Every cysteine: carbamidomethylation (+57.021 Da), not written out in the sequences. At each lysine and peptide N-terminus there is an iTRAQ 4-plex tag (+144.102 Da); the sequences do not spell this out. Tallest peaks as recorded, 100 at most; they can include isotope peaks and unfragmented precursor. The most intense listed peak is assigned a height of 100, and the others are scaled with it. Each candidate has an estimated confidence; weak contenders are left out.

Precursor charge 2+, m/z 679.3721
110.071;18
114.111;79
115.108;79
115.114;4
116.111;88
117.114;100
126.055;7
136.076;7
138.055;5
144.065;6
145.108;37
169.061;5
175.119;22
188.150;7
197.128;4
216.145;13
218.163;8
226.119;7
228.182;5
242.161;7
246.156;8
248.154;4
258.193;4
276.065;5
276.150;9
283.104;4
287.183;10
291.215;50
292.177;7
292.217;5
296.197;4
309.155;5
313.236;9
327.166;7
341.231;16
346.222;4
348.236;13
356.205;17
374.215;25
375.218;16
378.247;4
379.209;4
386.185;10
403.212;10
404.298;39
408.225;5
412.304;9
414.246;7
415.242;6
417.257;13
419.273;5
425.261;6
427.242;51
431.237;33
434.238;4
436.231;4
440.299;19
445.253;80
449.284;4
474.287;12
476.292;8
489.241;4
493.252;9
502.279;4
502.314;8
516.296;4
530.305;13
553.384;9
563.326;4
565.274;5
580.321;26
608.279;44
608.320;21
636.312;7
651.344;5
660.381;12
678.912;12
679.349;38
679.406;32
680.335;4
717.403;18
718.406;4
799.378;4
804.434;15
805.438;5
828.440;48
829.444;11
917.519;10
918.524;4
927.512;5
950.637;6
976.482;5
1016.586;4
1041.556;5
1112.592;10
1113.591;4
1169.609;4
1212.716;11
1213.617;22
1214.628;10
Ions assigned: y1 +R = 175.12, y3 +PM = 403.21, y4 +V = 502.28, y7 +PQT = 828.44, y8 +V = 927.51, y9 +N = 1041.56, y10 +A = 1112.59, b1 +T = 246.16, b3 +AN = 431.24, b4 +V = 530.31, y3-NH3 = 386.19, a1 = 218.16, a4 = 502.31, whole tag = 145.11, tag reporter = 114.11, tag reporter = 115.11, tag reporter = 115.11, tag reporter = 116.11, tag reporter = 117.11, y7+i = 829.44, y10+i = 1113.59
Possible identities: {"TANVPQTVPMR": "99%"}
PTMs: only the fixed ones
Monoisotopic mass: 1356.7306 Da
Error: -0.7 ppm
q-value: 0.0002
Source protein: Transcriptional coactivator YAP1 (Yap1, P46938)
Observed mass: 1356.730 Da
Stretches of unproven order: P5-T7, P9-M10

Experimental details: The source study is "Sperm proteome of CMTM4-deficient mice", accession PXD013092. Organism of origin: Mus musculus. Conditions of this sample: material: sperm; itraq mix: Cmtm4 knockout and wild type. The protease used was trypsin. Data acquired on Q Exactive.